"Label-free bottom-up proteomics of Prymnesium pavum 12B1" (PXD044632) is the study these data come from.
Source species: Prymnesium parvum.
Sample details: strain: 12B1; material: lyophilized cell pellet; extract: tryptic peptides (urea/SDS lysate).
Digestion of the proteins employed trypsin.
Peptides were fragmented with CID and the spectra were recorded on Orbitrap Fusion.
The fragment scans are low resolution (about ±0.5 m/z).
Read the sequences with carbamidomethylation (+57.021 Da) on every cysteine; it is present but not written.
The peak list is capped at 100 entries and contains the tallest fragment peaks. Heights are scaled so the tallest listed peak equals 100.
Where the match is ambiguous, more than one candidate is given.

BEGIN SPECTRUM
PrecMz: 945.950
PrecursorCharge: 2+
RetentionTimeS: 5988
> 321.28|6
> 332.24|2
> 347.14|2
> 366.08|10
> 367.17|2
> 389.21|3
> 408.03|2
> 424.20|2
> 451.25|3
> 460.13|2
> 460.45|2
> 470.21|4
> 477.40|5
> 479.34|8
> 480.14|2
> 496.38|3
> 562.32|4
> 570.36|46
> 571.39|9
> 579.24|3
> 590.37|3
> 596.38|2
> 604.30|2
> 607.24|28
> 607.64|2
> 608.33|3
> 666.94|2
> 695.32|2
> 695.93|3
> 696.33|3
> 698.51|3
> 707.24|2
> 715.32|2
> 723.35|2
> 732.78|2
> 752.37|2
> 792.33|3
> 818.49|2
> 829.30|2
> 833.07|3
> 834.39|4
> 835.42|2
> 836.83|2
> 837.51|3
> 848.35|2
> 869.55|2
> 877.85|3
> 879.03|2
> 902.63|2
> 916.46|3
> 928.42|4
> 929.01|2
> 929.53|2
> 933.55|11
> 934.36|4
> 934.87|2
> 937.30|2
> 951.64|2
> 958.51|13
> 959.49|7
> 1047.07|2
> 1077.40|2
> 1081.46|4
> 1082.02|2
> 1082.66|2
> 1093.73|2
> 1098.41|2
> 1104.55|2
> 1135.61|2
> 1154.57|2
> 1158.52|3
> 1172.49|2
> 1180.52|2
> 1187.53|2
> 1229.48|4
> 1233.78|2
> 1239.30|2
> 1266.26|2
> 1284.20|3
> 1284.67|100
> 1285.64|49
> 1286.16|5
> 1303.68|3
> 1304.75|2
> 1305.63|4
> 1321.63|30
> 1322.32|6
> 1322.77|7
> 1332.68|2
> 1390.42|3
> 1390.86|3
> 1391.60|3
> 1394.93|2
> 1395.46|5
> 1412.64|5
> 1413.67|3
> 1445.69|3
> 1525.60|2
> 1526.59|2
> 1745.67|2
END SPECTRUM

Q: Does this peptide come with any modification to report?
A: No modification to report.

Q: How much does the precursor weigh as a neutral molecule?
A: The m/z less the proton mass (1.00728), all multiplied by 2, is 1889.885 Da.

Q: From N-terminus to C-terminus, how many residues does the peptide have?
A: Number of residues: 15.

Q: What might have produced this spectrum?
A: FAFLQPNDPYQPYYK [99%]

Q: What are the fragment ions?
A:
366.08 b3
367.17 b3 isotope
451.25 a4
479.34 b4
480.14 b4 isotope
570.36 y4
571.39 y4 isotope
590.37 b5-NH3
607.24 b5
818.49 b7
916.46 b8-NH3
933.55 b8
934.36 b8 isotope
958.51 y7
959.49 y7 isotope
1284.67 y10
1285.64 y10 isotope
1303.68 b11-H2O
1321.63 b11
1412.64 y11
1413.67 y11 isotope

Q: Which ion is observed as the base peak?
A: The ion observed at m/z 1284.67 is y10. It represents the last 10 residues (PNDPYQPYYK), charge 1+.

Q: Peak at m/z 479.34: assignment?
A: The ion b4 gives the peak at m/z 479.34; it corresponds to the first 4 residues (FAFL), charge 1+.

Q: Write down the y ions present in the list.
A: y4, y7, y10 and y11.

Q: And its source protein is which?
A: SURP motif domain-containing protein (AB1Y20_019295, A0AB34JRE1), residues 65 to 79.